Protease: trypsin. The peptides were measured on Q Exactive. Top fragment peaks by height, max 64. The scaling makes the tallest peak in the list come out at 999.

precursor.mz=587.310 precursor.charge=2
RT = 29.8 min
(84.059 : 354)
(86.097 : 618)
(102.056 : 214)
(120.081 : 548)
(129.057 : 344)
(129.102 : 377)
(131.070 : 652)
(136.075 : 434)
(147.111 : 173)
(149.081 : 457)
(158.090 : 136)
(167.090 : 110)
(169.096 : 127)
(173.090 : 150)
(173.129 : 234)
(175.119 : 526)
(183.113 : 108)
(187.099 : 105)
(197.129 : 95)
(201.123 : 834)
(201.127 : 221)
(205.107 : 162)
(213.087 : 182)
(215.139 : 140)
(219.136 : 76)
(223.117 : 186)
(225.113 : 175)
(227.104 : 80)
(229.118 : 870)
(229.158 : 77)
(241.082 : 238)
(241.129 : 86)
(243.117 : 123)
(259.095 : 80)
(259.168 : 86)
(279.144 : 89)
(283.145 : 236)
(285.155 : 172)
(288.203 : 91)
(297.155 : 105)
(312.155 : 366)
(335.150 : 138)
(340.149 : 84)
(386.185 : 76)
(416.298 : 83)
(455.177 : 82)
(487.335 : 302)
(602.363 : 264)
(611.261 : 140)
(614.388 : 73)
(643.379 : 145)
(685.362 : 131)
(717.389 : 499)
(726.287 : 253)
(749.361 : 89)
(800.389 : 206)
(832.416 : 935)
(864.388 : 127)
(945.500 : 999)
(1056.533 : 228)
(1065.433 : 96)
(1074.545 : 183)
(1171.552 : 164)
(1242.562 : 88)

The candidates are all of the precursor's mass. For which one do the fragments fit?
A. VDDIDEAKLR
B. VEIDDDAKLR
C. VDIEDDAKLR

Best fit: B
Matches among the b and y ions: 5 for A, 10 for B and 7 for C.

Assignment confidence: almost certain
Peak labels: L/I immonium = 86.097; E immonium = 102.056; y1-NH3 = 158.090; y1 = 175.119; a2 = 201.123; b2 = 229.118; y2 = 288.203; y3 = 416.298; y4 = 487.335; y5 = 602.363; y6 = 717.389; y7 = 832.416; y8 = 945.500; y9-H2O = 1056.533; y9 = 1074.545